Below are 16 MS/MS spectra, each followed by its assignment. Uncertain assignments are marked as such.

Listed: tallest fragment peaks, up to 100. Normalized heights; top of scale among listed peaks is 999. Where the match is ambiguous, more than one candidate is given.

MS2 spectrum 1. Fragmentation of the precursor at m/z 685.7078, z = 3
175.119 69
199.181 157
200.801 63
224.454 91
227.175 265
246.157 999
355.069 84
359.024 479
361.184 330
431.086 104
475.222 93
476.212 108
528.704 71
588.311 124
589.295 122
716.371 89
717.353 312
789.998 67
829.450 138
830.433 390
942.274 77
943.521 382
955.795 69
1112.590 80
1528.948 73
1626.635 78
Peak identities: 175.119 y1, 199.181 a2, 227.175 b2, 246.157 y2, 361.184 y3, 476.212 y4, 589.295 y5, 717.353 y6, 830.433 y7, 943.521 y8, 1112.590 b11
Best candidate: ILTATVDNANVLLQIDN(deam)AR
ID confidence: 99%
Runners-up: none close
Modified residues: deamidation on N17; Molecular formula: C88H151N25O31; Monoisotopic mass: 2054.1008 Da; Matched intensity: 65%; Residues whose order the peaks leave open: T3-V11

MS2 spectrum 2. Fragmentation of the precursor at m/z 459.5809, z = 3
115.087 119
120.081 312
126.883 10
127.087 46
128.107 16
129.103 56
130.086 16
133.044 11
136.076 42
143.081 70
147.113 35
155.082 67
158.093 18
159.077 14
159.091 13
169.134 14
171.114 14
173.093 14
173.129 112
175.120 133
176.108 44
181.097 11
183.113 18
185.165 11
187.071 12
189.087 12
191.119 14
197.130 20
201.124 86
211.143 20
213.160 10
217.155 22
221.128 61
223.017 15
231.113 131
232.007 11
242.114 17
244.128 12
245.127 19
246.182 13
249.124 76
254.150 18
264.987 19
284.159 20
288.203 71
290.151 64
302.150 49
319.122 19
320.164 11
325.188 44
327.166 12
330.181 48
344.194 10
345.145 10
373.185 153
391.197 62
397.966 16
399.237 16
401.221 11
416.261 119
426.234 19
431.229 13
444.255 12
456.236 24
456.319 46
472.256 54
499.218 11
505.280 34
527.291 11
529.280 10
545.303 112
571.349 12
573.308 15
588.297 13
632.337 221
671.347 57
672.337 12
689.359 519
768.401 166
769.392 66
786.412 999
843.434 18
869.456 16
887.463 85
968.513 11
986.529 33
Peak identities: 115.087 a2, 120.081 F immonium, 127.087 int PG-CO, 143.081 b2, 155.082 int PG, 158.093 y1-NH3, 173.129 int TV-CO, 175.120 y1, 183.113 int TV-H2O, 201.124 int TV, 221.128 int FT-CO, 231.113 int FT-H2O, 242.114 int PGS, 249.124 int FT, 288.203 y2, 290.151 b3, 373.185 b4-H2O, 391.197 b4, 399.237 y3-NH3, 416.261 y3, 472.256 b5-H2O, 499.218 int PGSEQ, 527.291 y4-H2O, 545.303 y4, 573.308 b6-H2O, 632.337 y5, 671.347 y6-H2O, 672.337 y6-NH3, 689.359 y6, 768.401 y7-H2O, 769.392 y7-NH3, 786.412 y7, 869.456 y8-H2O, 887.463 y8, 968.513 y9-H2O, 986.529 y9
Best candidate: AAFTVTPGSEQIR
ID confidence: 90%
Runners-up: none close
Modified residues: none; Molecular formula: C60H97N17O20; Monoisotopic mass: 1375.7096 Da; Matched intensity: 81%; Residues whose order the peaks leave open: none

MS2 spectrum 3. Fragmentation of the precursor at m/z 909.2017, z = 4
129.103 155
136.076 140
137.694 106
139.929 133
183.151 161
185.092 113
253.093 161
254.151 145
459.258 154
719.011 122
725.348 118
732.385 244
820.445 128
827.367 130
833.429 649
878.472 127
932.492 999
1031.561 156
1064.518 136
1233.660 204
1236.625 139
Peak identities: 253.093 b2, 732.385 y6, 833.429 y7, 932.492 y8, 1031.561 y9, 1233.660 y11
Best candidate: HDKPGLLSM(ox)ANAGPNTNGSQFFVTTVVTSWLNGR via the M+1 peak
ID confidence: 25%
Runners-up: HDKPGLLSM(ox)ANAGPNTN(deam)GSQFFVTTVVTSWLNGR (prob. 25%); something unlisted (prob. 50%)

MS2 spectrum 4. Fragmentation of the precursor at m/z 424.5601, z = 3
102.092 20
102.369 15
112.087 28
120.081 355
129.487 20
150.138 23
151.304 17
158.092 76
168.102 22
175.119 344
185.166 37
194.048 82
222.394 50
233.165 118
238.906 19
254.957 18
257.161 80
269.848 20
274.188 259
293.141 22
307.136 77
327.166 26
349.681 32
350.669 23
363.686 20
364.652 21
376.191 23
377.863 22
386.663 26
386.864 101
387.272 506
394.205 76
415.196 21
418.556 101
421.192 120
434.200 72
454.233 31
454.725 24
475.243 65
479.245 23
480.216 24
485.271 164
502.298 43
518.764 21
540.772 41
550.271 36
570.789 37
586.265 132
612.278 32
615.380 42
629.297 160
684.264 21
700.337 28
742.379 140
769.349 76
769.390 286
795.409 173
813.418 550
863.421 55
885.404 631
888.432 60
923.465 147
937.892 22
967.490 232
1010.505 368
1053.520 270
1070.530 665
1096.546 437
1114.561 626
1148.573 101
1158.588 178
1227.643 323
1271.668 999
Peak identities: 112.087 R-NH3 immonium, 120.081 F immonium, 158.092 y1-NH3, 175.119 y1, 233.165 a2, 257.161 y2-NH3, 274.188 y2, 327.166 y5^2+, 386.864 y10^3+, 387.272 y3, 418.556 precursor-H2O^3+, 570.789 y10-H2O^2+, 885.404 b8, 1158.588 y10, 1271.668 precursor
Best candidate: LFGVTTLDIVR and a calcium ion in place of two protons (+37.947 Da), position not fixed by the fragments
ID confidence: 90%
Runners-up: none close

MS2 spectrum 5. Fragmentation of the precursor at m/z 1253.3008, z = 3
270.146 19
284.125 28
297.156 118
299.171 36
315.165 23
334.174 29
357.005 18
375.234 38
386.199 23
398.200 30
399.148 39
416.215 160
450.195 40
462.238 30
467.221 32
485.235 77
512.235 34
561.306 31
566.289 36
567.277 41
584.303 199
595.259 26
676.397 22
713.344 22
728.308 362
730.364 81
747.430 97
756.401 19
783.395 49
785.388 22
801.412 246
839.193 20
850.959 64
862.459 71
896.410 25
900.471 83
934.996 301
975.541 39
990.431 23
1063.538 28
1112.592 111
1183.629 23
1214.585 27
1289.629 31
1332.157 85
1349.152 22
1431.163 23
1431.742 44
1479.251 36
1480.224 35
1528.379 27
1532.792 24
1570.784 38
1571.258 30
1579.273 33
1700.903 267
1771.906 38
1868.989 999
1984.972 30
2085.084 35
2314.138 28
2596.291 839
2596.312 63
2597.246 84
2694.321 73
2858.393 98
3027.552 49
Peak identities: 270.146 int PAT, 284.125 int PAD, 297.156 b3-H2O, 299.171 int VQA, 315.165 b3, 334.174 int AVY, 375.234 y3, 386.199 int SVQA, 398.200 b4-H2O, 399.148 int PADD, 416.215 b4, 485.235 b5-H2O, 512.235 int PADDL, 584.303 b6-H2O, 676.397 y6, 713.344 b7-NH3, 730.364 b7, 747.430 y7, 783.395 b8-H2O, 801.412 b8, 850.959 y16^2+, 862.459 y8, 900.471 b9, 934.996 y18^2+, 975.541 y9, 1063.538 b10, 1112.592 y10, 1183.629 y11, 1214.585 y23^2+, 1289.629 y25-H2O^2+, 1431.742 y13, 1479.251 y28^2+, 1532.792 y14, 1700.903 y16, 1771.906 y17, 1868.989 y18, 2085.084 y20, 2596.291 y25, 2858.393 y27
Best candidate: (cam)-GSITSVQAVYVPADDLTDPAPATTFAHLDATTVLSR
ID confidence: 70%
Runners-up: something unlisted (prob. 30%)

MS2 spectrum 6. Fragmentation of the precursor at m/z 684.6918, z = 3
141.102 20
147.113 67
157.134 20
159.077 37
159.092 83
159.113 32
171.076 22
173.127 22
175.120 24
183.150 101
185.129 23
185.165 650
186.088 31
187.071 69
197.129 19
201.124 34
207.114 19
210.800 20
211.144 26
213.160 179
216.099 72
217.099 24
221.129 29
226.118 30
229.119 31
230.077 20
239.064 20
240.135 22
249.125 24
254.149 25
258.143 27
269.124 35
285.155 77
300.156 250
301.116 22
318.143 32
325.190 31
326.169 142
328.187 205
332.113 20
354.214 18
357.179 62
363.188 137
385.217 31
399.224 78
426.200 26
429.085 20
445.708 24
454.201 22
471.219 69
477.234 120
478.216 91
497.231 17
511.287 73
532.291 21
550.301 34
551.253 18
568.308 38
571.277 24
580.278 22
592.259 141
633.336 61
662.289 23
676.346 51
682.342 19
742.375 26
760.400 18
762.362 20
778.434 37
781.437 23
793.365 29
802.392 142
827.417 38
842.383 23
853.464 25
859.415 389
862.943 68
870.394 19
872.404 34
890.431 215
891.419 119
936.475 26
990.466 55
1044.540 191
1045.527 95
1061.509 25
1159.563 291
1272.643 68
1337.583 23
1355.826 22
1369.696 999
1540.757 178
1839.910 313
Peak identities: 147.113 y1, 157.134 int AL-CO, 159.077 int DA-CO, 183.150 int PI-CO, 185.129 int AL, 185.165 a2, 187.071 int DA, 201.124 int ID-CO, 211.144 int PI, 213.160 b2, 229.119 int ID, 230.077 int NN(deam), 258.143 y2-H2O, 269.124 int GNP, 285.155 int LGN, 300.156 int IDA, 325.190 int NPI, 326.169 int PID, 328.187 b3, 357.179 int DALG, 363.188 y3, 399.224 b4, 478.216 y4, 511.287 int PIDGK, 568.308 int PIDGKG, 571.277 y11-H2O^2+, 580.278 y11^2+, 592.259 y5, 676.346 y13-H2O^2+, 742.375 y14^2+, 762.362 y15-NH3^2+, 802.392 y7, 827.417 y16^2+, 842.383 y8-NH3, 859.415 y8, 862.943 y17^2+, 1044.540 y10, 1159.563 y11, 1272.643 y12, 1369.696 y13, 1540.757 y15, 1839.910 y18
Best candidate: VIDALGNPIDGKGPLNN(deam)SEK
ID confidence: 75%
Runners-up: VIDALGNPIDGKGPLN(deam)NSEK (prob. 20%)

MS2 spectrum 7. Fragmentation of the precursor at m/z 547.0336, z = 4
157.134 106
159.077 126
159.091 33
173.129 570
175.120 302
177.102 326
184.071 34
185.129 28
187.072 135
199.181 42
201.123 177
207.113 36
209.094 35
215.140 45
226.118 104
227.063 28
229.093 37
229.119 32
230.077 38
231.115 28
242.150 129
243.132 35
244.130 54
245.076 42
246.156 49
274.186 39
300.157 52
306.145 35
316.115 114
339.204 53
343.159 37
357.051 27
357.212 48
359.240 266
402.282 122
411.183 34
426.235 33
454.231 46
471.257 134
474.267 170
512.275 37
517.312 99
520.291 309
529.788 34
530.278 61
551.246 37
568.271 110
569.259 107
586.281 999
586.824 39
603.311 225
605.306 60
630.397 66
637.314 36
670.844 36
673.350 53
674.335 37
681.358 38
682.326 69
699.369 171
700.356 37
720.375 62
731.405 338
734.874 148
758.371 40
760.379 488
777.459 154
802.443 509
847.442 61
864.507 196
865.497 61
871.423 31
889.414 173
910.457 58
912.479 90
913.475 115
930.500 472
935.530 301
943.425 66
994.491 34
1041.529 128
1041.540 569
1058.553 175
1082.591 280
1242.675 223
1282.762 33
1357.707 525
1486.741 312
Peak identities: 157.134 int AL-CO, 159.077 int DA-CO, 175.120 y1, 185.129 int AL, 187.072 int DA, 201.123 int DL-CO, 215.140 int LE-CO, 226.118 b2-H2O, 229.119 int DL, 230.077 int ND, 242.150 int LQ, 243.132 int LE, 244.130 b2, 245.076 int ED, 246.156 y2, 300.157 int DAL, 316.115 int EDA, 339.204 b3-H2O, 343.159 int LND, 357.212 b3, 359.240 y3, 454.231 b4-NH3, 471.257 b4, 474.267 y4, 529.788 y9^2+, 568.271 b5-H2O, 569.259 b5-NH3, 586.281 b5, 603.311 y5, 670.844 y12-NH3^2+, 681.358 b6-H2O, 699.369 b6, 731.405 y6, 734.874 y13-H2O^2+, 802.443 y7, 912.479 y8-H2O, 913.475 y8-NH3, 930.500 y8, 943.425 b8, 1041.529 y9-NH3, 1058.553 y9, 1242.675 y11, 1357.707 y12, 1486.741 y13
Best candidate: N(deam)KLNDLEDALQQAKEDLAR
ID confidence: 98%
Runners-up: none close
Modified residues: deamidation on N1; Molecular formula: C91H153N27O35; Monoisotopic mass: 2184.1022 Da; Matched intensity: 59%; Residues whose order the peaks leave open: N1-K2, A9-L10

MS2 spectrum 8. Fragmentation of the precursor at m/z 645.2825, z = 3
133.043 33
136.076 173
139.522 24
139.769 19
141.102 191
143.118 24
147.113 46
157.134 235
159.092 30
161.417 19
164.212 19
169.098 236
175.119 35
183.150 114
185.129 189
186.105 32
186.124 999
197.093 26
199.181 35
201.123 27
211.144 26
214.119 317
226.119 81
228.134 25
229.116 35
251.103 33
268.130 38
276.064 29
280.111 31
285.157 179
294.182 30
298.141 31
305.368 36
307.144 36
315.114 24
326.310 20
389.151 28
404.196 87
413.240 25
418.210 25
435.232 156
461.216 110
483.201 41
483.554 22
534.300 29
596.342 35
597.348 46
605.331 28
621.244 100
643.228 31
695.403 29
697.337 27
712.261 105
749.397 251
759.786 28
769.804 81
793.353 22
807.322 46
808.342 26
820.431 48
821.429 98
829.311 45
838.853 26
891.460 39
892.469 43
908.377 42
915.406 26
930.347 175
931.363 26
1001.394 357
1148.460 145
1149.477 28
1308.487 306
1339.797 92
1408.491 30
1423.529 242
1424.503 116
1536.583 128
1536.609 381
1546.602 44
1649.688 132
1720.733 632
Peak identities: nothing assigned
Best candidate: no confident match

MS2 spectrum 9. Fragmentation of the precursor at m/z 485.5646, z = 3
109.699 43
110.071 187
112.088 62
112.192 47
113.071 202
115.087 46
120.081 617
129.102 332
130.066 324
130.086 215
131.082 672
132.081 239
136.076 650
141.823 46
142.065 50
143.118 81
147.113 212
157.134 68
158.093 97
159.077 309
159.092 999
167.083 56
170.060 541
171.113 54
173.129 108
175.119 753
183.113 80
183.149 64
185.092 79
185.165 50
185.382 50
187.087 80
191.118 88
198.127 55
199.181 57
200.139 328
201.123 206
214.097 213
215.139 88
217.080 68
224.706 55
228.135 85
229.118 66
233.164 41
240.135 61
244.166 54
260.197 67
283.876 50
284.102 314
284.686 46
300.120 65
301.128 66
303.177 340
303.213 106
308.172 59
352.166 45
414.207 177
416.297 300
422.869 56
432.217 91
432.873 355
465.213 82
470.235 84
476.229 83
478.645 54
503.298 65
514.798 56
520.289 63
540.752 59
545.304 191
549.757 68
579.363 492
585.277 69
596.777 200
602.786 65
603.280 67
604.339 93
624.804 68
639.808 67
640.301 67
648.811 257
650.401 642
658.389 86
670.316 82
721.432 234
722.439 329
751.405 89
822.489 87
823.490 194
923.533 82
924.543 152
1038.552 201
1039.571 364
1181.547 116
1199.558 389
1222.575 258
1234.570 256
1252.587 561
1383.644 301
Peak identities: 112.088 R-NH3 immonium, 131.082 a2, 158.093 y1-NH3, 159.077 b2, 175.119 y1, 228.135 a3, 303.177 y2, 414.207 y3-H2O, 432.217 y3, 432.873 y11^3+, 540.752 y9-H2O^2+, 545.304 y4, 549.757 y9^2+, 639.808 y11-H2O^2+, 640.301 y11-NH3^2+, 648.811 y11^2+, 658.389 y5, 1181.547 y10-H2O, 1199.558 y10, 1383.644 y12
Best candidate: ASPTEVSSILEQR with a calcium ion in place of two protons (+37.947 Da) (unlocalised)
ID confidence: 90%
Runners-up: none close

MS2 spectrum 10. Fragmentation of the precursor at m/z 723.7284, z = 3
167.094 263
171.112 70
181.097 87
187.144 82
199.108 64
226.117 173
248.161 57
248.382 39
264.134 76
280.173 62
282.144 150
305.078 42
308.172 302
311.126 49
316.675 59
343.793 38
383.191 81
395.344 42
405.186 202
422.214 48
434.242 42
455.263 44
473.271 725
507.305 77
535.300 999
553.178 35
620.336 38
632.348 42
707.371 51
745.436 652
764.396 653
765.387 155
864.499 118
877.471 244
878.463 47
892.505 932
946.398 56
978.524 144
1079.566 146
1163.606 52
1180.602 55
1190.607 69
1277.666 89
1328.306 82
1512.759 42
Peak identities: 167.094 a1, 171.112 int IG, 181.097 int PT-H2O, 199.108 int PT, 226.117 int PQ, 248.161 y2, 280.173 a2, 308.172 b2, 316.675 b5^2+, 405.186 b3-NH3, 422.214 b3, 455.263 y4-H2O, 473.271 y4, 507.305 a4, 535.300 b4, 620.336 y5, 632.348 b5, 707.371 y6, 745.436 b6, 764.396 y7, 877.471 y8, 892.505 b7, 978.524 y9, 1079.566 y10, 1163.606 y11-NH3, 1180.602 y11, 1277.666 y12
Best candidate: (cam)-HLNLPLFPTTTIGSFPQTK
ID confidence: 60%
Runners-up: H(cam)LNLPLFPTTTIGSFPQTK (prob. 10%); something unlisted (prob. 30%)

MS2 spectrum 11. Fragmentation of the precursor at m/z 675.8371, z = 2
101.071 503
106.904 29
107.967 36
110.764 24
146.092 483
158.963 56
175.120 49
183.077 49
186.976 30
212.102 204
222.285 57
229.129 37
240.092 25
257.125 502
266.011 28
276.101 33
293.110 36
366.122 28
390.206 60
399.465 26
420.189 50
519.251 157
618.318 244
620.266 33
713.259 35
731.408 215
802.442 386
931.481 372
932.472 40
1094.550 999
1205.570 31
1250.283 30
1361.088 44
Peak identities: 101.071 a1, 175.120 y1, 229.129 a2, 257.125 b2, 390.206 y3, 420.189 b3, 519.251 y4, 618.318 y5, 620.266 b5, 731.408 y6, 802.442 y7, 931.481 y8, 1094.550 y9, 1205.570 y10-NH3
Best candidate: (cam)-AQYEALVETNR
ID confidence: 70%
Runners-up: something unlisted (prob. 30%)

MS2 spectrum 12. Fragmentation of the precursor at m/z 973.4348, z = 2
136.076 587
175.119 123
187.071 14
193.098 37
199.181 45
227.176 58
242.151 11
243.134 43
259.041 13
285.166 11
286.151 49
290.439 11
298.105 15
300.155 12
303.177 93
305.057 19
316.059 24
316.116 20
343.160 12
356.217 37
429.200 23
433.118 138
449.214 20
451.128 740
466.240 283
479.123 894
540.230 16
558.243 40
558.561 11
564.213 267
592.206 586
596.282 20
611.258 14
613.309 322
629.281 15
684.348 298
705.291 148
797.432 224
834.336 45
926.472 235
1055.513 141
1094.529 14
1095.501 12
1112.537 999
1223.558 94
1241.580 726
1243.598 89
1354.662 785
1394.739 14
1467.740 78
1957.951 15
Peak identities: 136.076 Y immonium, 175.119 y1, 187.071 int EG, 199.181 int IL-CO, 227.176 int IL, 243.134 int LE, 259.041 b2, 285.166 y2-H2O, 286.151 y2-NH3, 298.105 int EGE-H2O, 300.155 int LEG, 303.177 y2, 316.059 b3, 316.116 int EGE, 356.217 int ILE, 429.200 int LEGE, 449.214 y3-NH3, 451.128 a4, 466.240 y3, 479.123 b4, 564.213 a5, 592.206 b5, 596.282 y4-NH3, 613.309 y4, 684.348 y5, 705.291 b6, 797.432 y6, 834.336 b7, 926.472 y7, 1055.513 y8, 1094.529 y9-H2O, 1095.501 y9-NH3, 1112.537 y9, 1223.558 y10-H2O, 1241.580 y10, 1354.662 y11, 1467.740 y12
Best candidate: C(pyrocam)DGYILEGEELAFYQR
ID confidence: 75%
Runners-up: something unlisted (prob. 25%)

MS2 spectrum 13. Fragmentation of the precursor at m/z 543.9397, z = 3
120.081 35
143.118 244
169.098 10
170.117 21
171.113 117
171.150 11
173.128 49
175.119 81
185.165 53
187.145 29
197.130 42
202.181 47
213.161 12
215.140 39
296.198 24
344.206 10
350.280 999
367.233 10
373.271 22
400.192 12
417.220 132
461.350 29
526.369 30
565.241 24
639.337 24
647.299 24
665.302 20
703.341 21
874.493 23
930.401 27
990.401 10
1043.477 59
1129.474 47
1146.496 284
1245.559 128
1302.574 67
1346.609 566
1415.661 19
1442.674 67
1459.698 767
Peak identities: 120.081 F immonium, 143.118 a2, 169.098 int PA, 171.113 b2, 175.119 y1, 185.165 int VI-CO, 187.145 int IT-CO, 197.130 int VP, 213.161 int VI, 215.140 int IT, 367.233 b4-H2O, 400.192 y3-NH3, 417.220 y3, 565.241 y9-NH3^2+, 665.302 y11-NH3^2+, 1129.474 y9-NH3, 1146.496 y9, 1245.559 y10, 1346.609 y11, 1442.674 y12-NH3, 1459.698 y12
Best candidate: AVITVPAYFNDNQR and a sodium ion in place of a proton (+21.982 Da), position not fixed by the fragments
ID confidence: 40%
Runners-up: something unlisted (prob. 60%)

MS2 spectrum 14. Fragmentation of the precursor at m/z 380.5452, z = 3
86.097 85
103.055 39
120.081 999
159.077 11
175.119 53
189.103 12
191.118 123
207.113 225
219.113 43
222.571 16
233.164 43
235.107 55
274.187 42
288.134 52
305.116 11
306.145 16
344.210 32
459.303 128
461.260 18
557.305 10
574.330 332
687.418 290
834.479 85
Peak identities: 86.097 L/I immonium, 120.081 F immonium, 159.077 int AS, 175.119 y1, 191.118 a2, 207.113 int SF-CO, 219.113 b2, 235.107 int SF, 274.187 y2, 288.134 b3-H2O, 306.145 b3, 344.210 y5^2+, 459.303 y3, 461.260 y7^2+, 557.305 y4-NH3, 574.330 y4, 687.418 y5, 834.479 y6
Best candidate: FASFIDK(cam)VR
ID confidence: 75%
Runners-up: something unlisted (prob. 25%)

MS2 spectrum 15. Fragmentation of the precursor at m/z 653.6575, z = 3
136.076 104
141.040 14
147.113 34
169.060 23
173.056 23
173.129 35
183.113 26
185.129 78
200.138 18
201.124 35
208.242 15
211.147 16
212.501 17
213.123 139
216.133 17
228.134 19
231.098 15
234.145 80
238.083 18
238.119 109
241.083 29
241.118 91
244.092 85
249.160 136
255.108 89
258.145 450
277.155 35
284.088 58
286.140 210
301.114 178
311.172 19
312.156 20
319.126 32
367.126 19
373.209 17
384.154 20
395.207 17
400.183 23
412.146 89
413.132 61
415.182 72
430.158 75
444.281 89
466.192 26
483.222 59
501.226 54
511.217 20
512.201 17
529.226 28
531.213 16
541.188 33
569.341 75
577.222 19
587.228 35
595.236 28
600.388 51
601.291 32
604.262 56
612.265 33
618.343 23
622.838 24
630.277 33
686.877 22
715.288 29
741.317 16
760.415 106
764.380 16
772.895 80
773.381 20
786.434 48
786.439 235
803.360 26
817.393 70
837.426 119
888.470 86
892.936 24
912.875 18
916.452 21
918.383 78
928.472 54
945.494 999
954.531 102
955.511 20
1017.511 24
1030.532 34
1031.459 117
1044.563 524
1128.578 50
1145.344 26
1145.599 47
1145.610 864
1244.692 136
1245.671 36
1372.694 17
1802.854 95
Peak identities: 147.113 y1, 173.056 int GD, 173.129 int VT-CO, 183.113 int VT-H2O, 200.138 int QV-CO, 201.124 int VT, 216.133 y2-H2O, 228.134 int QV, 234.145 y2, 244.092 int DQ, 258.145 a2, 286.140 b2, 301.114 int GDQ, 400.183 int GDQV, 415.182 b3, 430.158 int EGDQ, 444.281 y4, 587.228 b5, 600.388 y5, 622.838 y11^2+, 686.877 y12^2+, 715.288 b6, 760.415 y6, 764.380 y14-NH3^2+, 772.895 y14^2+, 888.470 y7, 892.936 y16-H2O^2+, 928.472 y8-NH3, 945.494 y8, 1044.563 y9, 1128.578 y10-NH3, 1145.610 y10, 1802.854 y16
Best candidate: (cam)-VEEGDQVTVGQC(cam)RPLSK
ID confidence: 80%
Runners-up: VE(cam)EGDQVTVGQC(cam)RPLSK (prob. 10%)

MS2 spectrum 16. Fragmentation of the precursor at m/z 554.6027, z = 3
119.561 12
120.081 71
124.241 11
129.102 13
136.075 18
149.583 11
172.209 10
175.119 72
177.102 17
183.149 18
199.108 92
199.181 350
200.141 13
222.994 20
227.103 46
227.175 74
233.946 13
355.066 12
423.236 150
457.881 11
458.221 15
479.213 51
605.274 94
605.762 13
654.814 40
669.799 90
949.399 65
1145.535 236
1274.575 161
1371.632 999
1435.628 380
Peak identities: 120.081 F immonium, 175.119 y1, 199.108 int PE-CO, 199.181 a2, 227.103 int PE, 227.175 b2, 423.236 y3, 458.221 y8^2+, 479.213 y12^3+, 605.274 y10^2+, 669.799 y11^2+, 1145.535 y10-CH4SO, 1274.575 y11-CH4SO, 1371.632 y12-CH4SO, 1435.628 y12
Best candidate: IIPEFM(ox)LQGGDFTR with a sodium ion in place of a proton (+21.982 Da) (unlocalised)
ID confidence: 40%
Runners-up: something unlisted (prob. 60%)

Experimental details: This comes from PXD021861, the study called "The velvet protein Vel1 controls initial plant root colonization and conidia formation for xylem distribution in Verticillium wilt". The sample was sourced from Verticillium dahliae JR2. The study characterises the four velvet proteins of the plant-pathogenic fungus Verticillium dahliae (Vel1, Vel2, Vel3, Vos1) in development, secondary metabolism and tomato infection. For the proteomics part, GFP-tagged velvet proteins were affinity-purified from vegetative mycelium with GFP-Trap beads and compared with free GFP and wild-type controls to find interaction partners. Peptides were generated by digestion with trypsin. Measurements were performed with Q Exactive HF as the instrument. The peak lists were processed by MaxQuant, which moves fragments of known charge to their 1+ m/z.